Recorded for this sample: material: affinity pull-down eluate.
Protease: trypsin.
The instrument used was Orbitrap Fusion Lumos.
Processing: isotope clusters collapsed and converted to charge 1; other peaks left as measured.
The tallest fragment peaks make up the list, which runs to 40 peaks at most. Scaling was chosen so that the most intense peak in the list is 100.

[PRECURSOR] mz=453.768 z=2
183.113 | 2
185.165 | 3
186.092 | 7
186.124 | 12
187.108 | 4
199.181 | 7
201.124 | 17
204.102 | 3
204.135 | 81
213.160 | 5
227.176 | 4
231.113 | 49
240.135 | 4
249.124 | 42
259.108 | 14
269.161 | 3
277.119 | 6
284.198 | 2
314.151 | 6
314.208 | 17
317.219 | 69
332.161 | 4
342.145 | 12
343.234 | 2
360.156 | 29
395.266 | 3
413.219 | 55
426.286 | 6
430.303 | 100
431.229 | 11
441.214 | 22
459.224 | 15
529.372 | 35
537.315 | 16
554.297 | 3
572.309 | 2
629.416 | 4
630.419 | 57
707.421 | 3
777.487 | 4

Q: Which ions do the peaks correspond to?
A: y2 204.14 | y3 317.22 | y4 430.30 | y5 529.37 | y6 630.42 | y7 777.49 | b2 277.12 | y2-H2O 186.12 | y2-NH3 187.11 | b2-H2O 259.11 | b3-H2O 360.16 | b4-H2O 459.22 | b5-H2O 572.31 | a2 249.12 | internal TV-H2O 183.11 | internal VL-CO 185.17 | internal LL-CO 199.18 | internal TV 201.12 | internal VL 213.16 | internal LL 227.18 | internal LLG 284.20 | internal TVL 314.21

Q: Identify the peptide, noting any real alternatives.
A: EFTVLLGK
Conf.: 99%
Alternatives: none

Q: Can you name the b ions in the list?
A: b2.

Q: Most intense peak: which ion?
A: m/z 430.303 is due to y4, that is, the last 4 residues (LLGK), charge 1+.

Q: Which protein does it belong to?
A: Nucleoporin NIC96 (NIC96, P34077), residues 585 to 592.

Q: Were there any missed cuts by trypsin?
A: No, none.